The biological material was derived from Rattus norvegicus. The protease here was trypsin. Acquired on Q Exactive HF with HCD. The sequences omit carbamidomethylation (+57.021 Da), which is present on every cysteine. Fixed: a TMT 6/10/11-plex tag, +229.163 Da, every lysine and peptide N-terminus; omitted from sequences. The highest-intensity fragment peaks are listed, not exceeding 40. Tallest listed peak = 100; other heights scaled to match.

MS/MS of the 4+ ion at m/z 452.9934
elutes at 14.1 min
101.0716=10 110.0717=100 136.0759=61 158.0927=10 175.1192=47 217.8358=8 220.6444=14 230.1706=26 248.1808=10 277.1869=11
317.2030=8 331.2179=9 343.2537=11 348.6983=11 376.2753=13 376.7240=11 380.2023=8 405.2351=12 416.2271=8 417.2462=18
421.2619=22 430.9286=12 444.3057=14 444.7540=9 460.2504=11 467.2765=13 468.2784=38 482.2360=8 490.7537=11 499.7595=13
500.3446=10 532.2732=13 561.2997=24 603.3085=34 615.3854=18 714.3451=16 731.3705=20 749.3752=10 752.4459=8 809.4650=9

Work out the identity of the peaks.
175.12 is y1 | 460.25 is y4 | 561.30 is y5 | 343.25 is b1 | 444.31 is b2 | 348.70 is b4++ | 499.76 is b7++ | 158.09 is y1-NH3 | 490.75 is b7-H2O++ | 110.07 is immonium H | 230.17 is tag ion

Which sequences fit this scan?
LTHDTSNIHTSTPR
Confidence: confident
Alternatives: none

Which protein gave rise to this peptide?
WD repeat domain 47 (Wdr47, G3V9M3), residues 540 to 553.

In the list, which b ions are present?
b1, b2, b4 and b7.

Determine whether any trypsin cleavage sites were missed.
Zero missed sites.

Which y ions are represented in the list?
y1, y4 and y5.